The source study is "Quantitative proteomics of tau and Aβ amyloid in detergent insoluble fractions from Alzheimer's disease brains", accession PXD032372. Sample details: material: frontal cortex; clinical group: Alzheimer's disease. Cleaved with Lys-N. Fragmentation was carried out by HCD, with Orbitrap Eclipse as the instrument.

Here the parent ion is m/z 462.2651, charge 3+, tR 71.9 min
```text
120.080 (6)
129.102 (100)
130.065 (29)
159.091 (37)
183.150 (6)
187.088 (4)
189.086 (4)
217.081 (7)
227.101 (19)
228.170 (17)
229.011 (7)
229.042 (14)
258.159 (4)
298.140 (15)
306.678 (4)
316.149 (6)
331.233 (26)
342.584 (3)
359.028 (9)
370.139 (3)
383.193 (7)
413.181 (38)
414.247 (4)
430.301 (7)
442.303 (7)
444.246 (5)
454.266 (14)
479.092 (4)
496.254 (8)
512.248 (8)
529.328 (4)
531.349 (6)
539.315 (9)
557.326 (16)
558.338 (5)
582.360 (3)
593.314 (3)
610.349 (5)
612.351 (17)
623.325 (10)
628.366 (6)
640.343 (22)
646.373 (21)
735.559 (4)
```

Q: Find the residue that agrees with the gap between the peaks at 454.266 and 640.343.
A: The match is tryptophan (W): gap 186.077, residue mass 186.079.

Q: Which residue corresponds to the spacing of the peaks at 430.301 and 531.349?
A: It works out to 101.048, which fits threonine (T) (residue mass 101.048).

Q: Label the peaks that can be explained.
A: 331.23 (y3 +KLA), 430.30 (y4 +V), 531.35 (y5 +T), 646.37 (y6 +D), 228.17 (b2 +KV), 454.27 (b4 +PE), 640.34 (b5 +W), 628.37 (y6-H2O), 612.35 (a5), 298.14 (int VDT-H2O), 316.15 (int VDT), 413.18 (int PEW), 442.30 (int TVKL), 444.25 (int DTVK), 512.25 (int VPEW), 159.09 (W immonium)

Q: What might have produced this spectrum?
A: KVPEWVDTVKLA
How sure: 99%

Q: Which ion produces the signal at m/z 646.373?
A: m/z 646.373 is identified as y6, representing the last 6 residues (DTVKLA), charge 1+.

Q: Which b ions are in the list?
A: b2, b4 and b5.